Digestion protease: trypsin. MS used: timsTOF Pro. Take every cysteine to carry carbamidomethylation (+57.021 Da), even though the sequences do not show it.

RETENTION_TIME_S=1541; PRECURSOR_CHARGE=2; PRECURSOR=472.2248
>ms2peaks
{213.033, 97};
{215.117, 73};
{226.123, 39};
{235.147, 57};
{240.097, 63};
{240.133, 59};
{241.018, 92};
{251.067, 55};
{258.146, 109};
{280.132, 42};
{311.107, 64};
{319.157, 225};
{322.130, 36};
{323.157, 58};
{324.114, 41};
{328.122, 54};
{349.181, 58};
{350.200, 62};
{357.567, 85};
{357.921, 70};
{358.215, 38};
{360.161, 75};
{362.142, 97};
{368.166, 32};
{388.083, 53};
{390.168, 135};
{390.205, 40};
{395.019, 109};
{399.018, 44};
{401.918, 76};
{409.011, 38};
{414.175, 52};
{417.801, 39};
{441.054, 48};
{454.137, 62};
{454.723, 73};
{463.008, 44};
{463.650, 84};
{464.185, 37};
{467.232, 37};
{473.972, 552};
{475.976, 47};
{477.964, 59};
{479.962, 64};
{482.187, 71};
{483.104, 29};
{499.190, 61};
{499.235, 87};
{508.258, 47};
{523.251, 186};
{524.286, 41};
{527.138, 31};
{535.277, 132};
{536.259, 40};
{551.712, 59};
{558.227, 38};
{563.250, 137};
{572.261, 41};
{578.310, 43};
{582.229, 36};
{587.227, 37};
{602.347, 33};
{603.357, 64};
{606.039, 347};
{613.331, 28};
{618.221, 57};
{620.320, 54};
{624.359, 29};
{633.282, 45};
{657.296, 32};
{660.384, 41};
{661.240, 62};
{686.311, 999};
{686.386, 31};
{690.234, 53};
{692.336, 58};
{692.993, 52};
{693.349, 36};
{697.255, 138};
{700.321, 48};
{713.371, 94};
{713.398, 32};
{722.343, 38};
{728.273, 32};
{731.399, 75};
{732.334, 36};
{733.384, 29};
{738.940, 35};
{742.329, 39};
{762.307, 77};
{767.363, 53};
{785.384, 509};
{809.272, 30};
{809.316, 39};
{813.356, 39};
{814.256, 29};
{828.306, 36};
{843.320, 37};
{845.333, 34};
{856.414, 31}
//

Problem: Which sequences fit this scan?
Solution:
1) SAVYGFGDK [almost certain, 99%]

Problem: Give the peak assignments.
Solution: 319.16 -> y3 | 523.25 -> y5 | 686.31 -> y6 | 785.38 -> y7 | 856.41 -> y8 | 258.15 -> b3 | 767.36 -> y7-H2O | 240.13 -> b3-H2O | 467.23 -> int VYGF

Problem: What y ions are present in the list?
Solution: y3, y5, y6, y7 and y8.